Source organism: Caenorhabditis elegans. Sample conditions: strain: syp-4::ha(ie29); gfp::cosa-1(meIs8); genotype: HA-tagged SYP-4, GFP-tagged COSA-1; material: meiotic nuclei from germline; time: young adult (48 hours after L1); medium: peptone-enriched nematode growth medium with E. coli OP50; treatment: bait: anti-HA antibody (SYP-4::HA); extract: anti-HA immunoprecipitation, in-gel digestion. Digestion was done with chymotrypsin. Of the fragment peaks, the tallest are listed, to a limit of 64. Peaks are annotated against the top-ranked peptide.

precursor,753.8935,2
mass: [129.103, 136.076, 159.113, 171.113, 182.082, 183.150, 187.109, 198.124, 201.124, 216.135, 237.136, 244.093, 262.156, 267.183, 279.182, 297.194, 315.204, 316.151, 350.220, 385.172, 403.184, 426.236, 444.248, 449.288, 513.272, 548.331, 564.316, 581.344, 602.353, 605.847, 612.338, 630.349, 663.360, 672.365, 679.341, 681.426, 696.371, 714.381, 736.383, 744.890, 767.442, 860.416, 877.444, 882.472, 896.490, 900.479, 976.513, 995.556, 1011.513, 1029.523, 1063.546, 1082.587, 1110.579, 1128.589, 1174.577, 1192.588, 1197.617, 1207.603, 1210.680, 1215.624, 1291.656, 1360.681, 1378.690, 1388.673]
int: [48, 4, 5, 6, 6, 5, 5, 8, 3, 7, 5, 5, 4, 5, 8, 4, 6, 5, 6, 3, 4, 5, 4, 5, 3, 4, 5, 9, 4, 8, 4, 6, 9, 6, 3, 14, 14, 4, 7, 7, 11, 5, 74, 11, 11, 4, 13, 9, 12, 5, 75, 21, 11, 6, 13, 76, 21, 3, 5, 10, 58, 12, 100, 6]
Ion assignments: y1 +Y (182.082), y7 (877.444), y8 +V (976.513), y9 +S (1063.546), y10 +E (1192.588), y11 +V (1291.656), y12 +S (1378.690), b2 +KS (216.135), b3 +V (315.204), b4 +E (444.248), b6 +SV (630.349), b10^2 (548.331), b11 +D (1210.680), b11^2 (605.847), b12^2 +D (663.360), y7-NH3 (860.416), y10-H2O (1174.577), y12-H2O (1360.681), b2-H2O (198.124), b3-H2O (297.194), b4-H2O (426.236), b5-H2O (513.272), b6-H2O (612.338), a6 (602.353), p-H2O^2 (744.890), int. SV-CO (159.113), int. SV (187.109), int. SVE (316.151), int. SVES (403.184), int. PRLVD (581.344), int. PRLVDD (696.371), imm(Y) (136.076)
Proposed peptide: KSVESVPRLVDDY (secure)
Mass error: -0.1 ppm
Explained intensity: 66%
Backbone bonds with an ion: 9 of 12
Protein match: Alcohol dehydrogenase class-3 (adh-5, Q17335)
Organism: Caenorhabditis elegans
Precursor neutral mass: 1505.772 Da
Order not fixed by the main ion series: P7-V10